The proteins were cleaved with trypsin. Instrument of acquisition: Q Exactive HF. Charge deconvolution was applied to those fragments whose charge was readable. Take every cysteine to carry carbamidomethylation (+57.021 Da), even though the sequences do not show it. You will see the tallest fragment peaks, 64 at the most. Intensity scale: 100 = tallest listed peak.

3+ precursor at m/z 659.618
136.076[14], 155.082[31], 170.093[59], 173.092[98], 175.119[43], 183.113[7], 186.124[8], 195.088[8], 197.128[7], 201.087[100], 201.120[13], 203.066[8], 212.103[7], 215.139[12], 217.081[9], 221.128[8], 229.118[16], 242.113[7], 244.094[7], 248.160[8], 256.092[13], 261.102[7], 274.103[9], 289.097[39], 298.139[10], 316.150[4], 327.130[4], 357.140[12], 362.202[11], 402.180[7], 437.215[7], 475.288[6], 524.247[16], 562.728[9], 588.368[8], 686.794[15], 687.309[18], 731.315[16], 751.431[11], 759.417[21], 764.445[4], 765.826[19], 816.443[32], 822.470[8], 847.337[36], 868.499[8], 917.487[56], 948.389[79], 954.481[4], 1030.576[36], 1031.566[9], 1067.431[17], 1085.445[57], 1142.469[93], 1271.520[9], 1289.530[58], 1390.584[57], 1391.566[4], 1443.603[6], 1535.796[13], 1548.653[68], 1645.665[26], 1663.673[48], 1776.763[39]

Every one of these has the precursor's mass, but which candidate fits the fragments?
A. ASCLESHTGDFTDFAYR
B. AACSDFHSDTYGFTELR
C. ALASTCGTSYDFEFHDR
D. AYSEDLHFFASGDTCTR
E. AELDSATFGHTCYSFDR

Which one? E, AELDSATFGHTCYSFDR. Counting the matched b and y ions gives 1 for A, 1 for B, 1 for C, 1 for D and 15 for E.

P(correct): 0.99
Fragment ions: immonium Y = 136.08 | a2 = 173.09 | y1 = 175.12 | int. GH = 195.09 | b2 = 201.09 | int. DS = 203.07 | int. LD = 229.12 | int. DSA-H2O = 256.09 | int. DSA = 274.10 | int. LDS-H2O = 298.14 | int. LDS = 316.15 | y3 = 437.22 | y4 = 524.25 | y9-H2O²⁺ = 562.73 | y11-H2O²⁺ = 686.79 | y5 = 687.31 | y12²⁺ = 731.32 | y13-H2O²⁺ = 765.83 | y6 = 847.34 | y7 = 948.39 | y8-H2O = 1067.43 | y8 = 1085.45 | y9 = 1142.47 | y10-H2O = 1271.52 | y10 = 1289.53 | y11 = 1390.58 | y12-H2O = 1443.60 | y13 = 1548.65 | y14-H2O = 1645.67 | y14 = 1663.67 | y15 = 1776.76